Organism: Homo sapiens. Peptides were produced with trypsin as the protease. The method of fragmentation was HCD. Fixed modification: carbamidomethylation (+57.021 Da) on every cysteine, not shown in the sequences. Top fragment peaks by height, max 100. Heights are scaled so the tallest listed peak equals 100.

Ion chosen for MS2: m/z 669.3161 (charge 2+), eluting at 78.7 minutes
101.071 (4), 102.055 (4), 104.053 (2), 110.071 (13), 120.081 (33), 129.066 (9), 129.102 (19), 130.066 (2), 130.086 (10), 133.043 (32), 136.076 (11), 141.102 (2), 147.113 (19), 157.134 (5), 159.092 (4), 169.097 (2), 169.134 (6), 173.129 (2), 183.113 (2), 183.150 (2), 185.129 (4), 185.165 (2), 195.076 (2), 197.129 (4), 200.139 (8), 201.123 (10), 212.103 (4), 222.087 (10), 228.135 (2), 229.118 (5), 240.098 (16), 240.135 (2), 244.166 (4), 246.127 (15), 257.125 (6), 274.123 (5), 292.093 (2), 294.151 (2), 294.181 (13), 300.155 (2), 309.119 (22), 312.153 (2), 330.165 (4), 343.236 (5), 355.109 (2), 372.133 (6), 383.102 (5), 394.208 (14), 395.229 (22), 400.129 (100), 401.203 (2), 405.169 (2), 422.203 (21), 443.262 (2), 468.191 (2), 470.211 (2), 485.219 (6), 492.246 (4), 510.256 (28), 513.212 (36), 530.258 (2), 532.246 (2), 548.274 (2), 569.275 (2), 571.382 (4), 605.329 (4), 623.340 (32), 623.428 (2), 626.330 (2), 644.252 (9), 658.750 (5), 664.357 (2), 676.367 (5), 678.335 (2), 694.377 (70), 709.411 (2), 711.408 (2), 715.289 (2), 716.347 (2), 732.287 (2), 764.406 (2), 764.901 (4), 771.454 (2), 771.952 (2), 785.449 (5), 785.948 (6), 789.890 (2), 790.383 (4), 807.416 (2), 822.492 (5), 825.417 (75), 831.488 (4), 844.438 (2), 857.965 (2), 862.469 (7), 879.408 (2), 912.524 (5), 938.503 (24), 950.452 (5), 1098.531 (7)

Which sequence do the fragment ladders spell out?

The precursor is at m/z 669.3161, its charge is 2+, and its neutral mass is 1336.618 Da.

Reading the y ions from the C-terminus, with water plus a proton (19.018) as the start:
y1 147.113: +128.095 = K
y2 294.181: +147.068 = F
y3 395.229: +101.048 = T
y4 510.256: +115.027 = D
y5 623.340: +113.084 = L/I
y6 694.377: +71.037 = A
y7 825.417: +131.040 = M
y8 938.503: +113.086 = L/I
y9 1098.531: +160.028 = C(+57.02)
Going from the last y ion to the whole peptide (MH+): 239.09 = residues not identified by this step

b ladder (N-terminus first), start = proton (1.007):
b? 240.098: +239.091 = residues not identified by this step
b? 400.129: +160.031 = C(+57.02)
b? 513.212: +113.083 = L/I
b? 644.252: +131.040 = M
b? 715.289: +71.037 = A

Together the steps give [239.091 Da]CLMALDTFK, with each open stretch written as its mass. L = Leu or Ile.

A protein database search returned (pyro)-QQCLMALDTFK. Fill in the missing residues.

239.091: (pyro)-QQ, 239.091 by calculation
The peptide's calculated mass is 1336.616 Da.

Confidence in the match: near certain
Assigned peaks: 101.071 Imm-Q, 104.053 Imm-M, 120.081 Imm-F, 129.102 y1-H2O, 130.086 y1-NH3, 133.043 Imm-C(cam), 147.113 y1, 157.134 internal AL-CO, 185.129 internal AL, 201.123 internal LD-CO, 212.103 a2, 222.087 b2-H2O, 229.118 internal LD, 240.098 b2, 246.127 internal CL-CO, 274.123 internal CL, 294.181 y2, 300.155 internal ALD, 312.153 internal LDT-H2O, 330.165 internal LDT, 372.133 a3, 383.102 b3-NH3, 395.229 y3, 400.129 b3, 401.203 internal ALDT, 485.219 a4, 492.246 y4-H2O, 510.256 y4, 513.212 b4, 605.329 y5-H2O, 623.340 y5, 644.252 b5, 676.367 y6-H2O, 694.377 y6, 715.289 b6, 825.417 y7, 938.503 y8, 1098.531 y9